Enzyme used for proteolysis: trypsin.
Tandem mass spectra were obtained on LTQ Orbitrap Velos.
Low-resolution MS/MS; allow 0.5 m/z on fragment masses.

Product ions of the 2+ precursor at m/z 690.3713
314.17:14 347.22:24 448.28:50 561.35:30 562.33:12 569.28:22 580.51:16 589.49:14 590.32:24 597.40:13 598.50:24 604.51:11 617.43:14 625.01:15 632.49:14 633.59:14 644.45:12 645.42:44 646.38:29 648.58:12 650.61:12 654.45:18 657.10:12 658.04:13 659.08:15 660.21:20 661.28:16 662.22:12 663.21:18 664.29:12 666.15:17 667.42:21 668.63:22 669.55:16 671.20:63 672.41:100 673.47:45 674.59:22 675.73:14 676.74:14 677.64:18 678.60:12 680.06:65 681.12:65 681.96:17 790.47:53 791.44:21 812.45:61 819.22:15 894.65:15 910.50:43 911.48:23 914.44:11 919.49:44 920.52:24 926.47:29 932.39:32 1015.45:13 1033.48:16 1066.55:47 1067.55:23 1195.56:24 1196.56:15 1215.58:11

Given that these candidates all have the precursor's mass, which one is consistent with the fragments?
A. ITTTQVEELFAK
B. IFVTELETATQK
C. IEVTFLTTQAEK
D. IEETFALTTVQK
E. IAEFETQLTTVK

E, peptide IAEFETQLTTVK.

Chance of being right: 99%
Annotated peaks: [(314.17, "b3"), (347.22, "y3"), (448.28, "y4"), (561.35, "y5"), (562.33, "y5 13C"), (590.32, "b5"), (598.50, "y10(2+)"), (672.41, "y6-17"), (673.47, "y6-17 13C"), (790.47, "y7"), (791.44, "y7 13C"), (914.44, "b8-18"), (919.49, "y8"), (920.52, "y8 13C"), (932.39, "b8"), (1015.45, "b9-18"), (1033.48, "b9"), (1066.55, "y9"), (1067.55, "y9 13C"), (1195.56, "y10"), (1196.56, "y10 13C"), (1215.58, "b11-18")]